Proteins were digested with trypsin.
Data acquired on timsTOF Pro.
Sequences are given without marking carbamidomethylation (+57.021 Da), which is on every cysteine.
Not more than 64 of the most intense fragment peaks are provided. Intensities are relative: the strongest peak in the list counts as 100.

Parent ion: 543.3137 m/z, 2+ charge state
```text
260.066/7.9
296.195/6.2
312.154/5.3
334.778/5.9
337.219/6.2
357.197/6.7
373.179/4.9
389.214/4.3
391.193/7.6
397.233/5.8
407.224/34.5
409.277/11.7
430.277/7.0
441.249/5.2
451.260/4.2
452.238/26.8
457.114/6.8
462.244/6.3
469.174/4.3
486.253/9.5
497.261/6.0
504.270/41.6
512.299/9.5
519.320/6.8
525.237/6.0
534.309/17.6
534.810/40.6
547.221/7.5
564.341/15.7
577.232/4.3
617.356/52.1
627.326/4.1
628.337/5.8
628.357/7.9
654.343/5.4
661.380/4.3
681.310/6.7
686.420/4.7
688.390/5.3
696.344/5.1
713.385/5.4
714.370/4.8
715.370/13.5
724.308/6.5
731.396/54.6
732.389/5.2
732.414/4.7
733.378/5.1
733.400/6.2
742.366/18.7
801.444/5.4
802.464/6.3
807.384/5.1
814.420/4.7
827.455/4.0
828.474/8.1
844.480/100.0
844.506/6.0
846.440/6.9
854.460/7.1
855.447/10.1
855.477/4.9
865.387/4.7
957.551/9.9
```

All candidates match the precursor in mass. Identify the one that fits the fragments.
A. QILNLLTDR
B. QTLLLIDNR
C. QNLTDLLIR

A

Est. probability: 0.99
Fragment ions: [(844.48, "y7"), (731.40, "y6"), (617.36, "y5"), (504.27, "y4"), (534.31, "precursor-18^2"), (564.34, "b5-18"), (957.55, "y8"), (391.19, "y3"), (357.20, "y6-18^2"), (337.22, "b3-18"), (713.39, "y6-18"), (373.18, "y3-18"), (714.37, "y6-17"), (451.26, "b4-18"), (827.46, "y7-17")]